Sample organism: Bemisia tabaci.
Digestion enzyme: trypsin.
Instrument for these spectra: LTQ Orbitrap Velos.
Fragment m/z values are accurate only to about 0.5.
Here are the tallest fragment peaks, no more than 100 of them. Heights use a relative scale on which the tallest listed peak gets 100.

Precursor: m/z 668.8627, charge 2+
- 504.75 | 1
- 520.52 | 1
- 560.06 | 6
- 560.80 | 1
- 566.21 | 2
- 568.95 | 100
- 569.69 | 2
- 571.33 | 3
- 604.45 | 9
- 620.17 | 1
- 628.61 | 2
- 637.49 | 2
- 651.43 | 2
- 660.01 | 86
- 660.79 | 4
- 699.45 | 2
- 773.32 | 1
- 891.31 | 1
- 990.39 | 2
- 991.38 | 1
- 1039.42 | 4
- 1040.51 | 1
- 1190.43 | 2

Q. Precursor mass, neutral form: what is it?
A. 1335.711 Da, obtained as 2 × (m/z − 1.00728).

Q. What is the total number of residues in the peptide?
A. Peptide length = 12 residues.

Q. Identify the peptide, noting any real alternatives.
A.
1) EAPPNEKPEVVK | probable

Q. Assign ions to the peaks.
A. 568.95 -> y10^2; 571.33 -> y5; 604.45 -> y11^2; 660.01 -> precursor-H2O^2; 699.45 -> y6; 1039.42 -> y9; 1040.51 -> y9 M+1

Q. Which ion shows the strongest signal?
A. The annotation at m/z 568.95 is y10^2, which stands for the last 10 residues (PPNEKPEVVK), charge 2+.

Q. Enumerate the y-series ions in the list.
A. y5, y6, y9, y10 and y11.

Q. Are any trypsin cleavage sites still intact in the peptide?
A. Zero missed sites.

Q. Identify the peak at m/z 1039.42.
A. The ion at m/z 1039.42 is y9, corresponding to the last 9 residues (PNEKPEVVK), charge 1+.